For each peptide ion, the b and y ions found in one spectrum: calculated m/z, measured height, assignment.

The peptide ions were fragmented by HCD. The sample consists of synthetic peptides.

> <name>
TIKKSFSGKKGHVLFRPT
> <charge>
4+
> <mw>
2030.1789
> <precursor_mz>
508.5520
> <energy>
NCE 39
         m/z       height          Ion
     120.066           14           y1
     215.139           11           b2
     217.118           31           y2
     373.219           11           y3
     425.245            2       b8(2+)
     433.923            2      b12(3+)
     435.253           10       y7(2+)
     442.926            4      y12(3+)
     463.764            3       y8(2+)
     466.945            2      b13(3+)
     520.288           59           y4
     527.811           12       y9(2+)
     563.658            5      y15(3+)
     591.859            4      y10(2+)
     606.356           13      y16(3+)
     620.370           10      y11(2+)
     633.372          100           y5
     650.380            3      b12(2+)
     663.886           20      y12(2+)
     732.440           38           y6
     737.420           13      y13(2+)
     780.936           35      y14(2+)
     844.983           10      y15(2+)
     869.499           12           y7
     926.521           33           y8
    1054.616           14           y9

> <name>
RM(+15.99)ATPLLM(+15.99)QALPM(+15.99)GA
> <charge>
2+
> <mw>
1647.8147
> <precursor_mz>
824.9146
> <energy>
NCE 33
         m/z       height          Ion
     294.112           13           y3
     391.165          100           y4
     400.228            5       b7(2+)
     473.746            8       b8(2+)
     476.229            8           b4
     504.249            5           y5
     537.775            3       b9(2+)
     573.294           10      b10(2+)
     686.365            7           b6
     799.449           10           b7
     946.485            4           b8
    1145.581            5          b10
    1258.665           27          b11

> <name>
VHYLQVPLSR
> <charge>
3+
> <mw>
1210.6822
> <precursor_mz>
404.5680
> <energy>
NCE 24
         m/z       height          Ion
     175.119            3           y1
     236.648           37       y4(2+)
     237.135            8           b2
     257.145            1       b4(2+)
     262.151            5           y2
     286.182            1       y5(2+)
     321.174            9       b5(2+)
     370.708            1       b6(2+)
     375.235           11           y3
     400.198           12           b3
     419.235            1       b7(2+)
     472.288          100           y4
     513.282           14           b4
     571.356            4           y5
     641.341           33           b5
     699.415            1           y6
     740.409            5           b6
     812.499            1           y7

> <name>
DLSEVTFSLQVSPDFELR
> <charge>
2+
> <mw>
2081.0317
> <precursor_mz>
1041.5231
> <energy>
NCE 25
         m/z       height          Ion
     175.119           11           y1
     229.118            5           b2
     288.203            9           y2
     316.150            8           b3
     417.246            6           y3
     445.193           16           b4
     544.261           19           b5
     564.314           11           y4
     645.309           13           b6
     776.394           60           y6
     792.377           11           b7
     863.426          100           y7
     879.409           11           b8
     962.494           42           y8
    1090.553           50           y9
    1120.552            6          b10
    1203.637           24          y10
    1219.620           21          b11
    1290.669           52          y11
    1437.737           21          y12
    1538.785           36          y13
    1637.853            8          y14

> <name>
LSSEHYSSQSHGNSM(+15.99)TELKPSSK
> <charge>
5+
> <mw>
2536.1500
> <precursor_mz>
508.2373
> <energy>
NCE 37
         m/z       height          Ion
     147.113           13           y1
     201.123            8           b2
     209.618            2       y4(2+)
     234.145           20           y2
     273.666            2       y5(2+)
     321.177           15           y3
     330.208            3       y6(2+)
     418.230          100           y4
     445.253            2       y8(2+)
     477.901            2      y13(3+)
     501.215            1      b14(3+)
     546.325           19           y5
     554.257            2           b5
     562.287            2      y10(2+)
     607.620            2      y17(3+)
     619.308           14      y11(2+)
     622.271            2      b11(2+)
     647.819            4      y12(2+)
     659.409           20           y6
     707.660            2      y19(3+)
     716.348            4      y13(2+)
     751.319            2      b14(2+)
     788.451            9           y7
     889.499            7           y8
     910.926            1      y17(2+)
     939.882            1      b17(2+)

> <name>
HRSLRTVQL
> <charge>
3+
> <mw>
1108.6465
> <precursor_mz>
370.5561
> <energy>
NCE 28
         m/z       height          Ion
     132.102           27           y1
     147.587            4       b2(2+)
     191.103            1       b3(2+)
     260.160            6           y2
     294.167            2           b2
     325.696           11       b5(2+)
     376.220           33       b6(2+)
     425.754           80       b7(2+)
     489.783          100       b8(2+)

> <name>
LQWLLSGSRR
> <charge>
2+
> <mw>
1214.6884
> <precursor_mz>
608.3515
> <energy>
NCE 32
         m/z       height          Ion
     175.119           58           y1
     242.150          100           b2
     338.198            4       y6(2+)
     394.741            8       y7(2+)
     428.229           47           b3
     475.274            9           y4
     487.780           68       y8(2+)
     541.313           18           b4
     551.809           32       y9(2+)
     562.306           32           y5
     654.397            6           b5
     675.390           29           y6
     788.474           21           y7
     974.553           37           y8
    1041.584           19           b9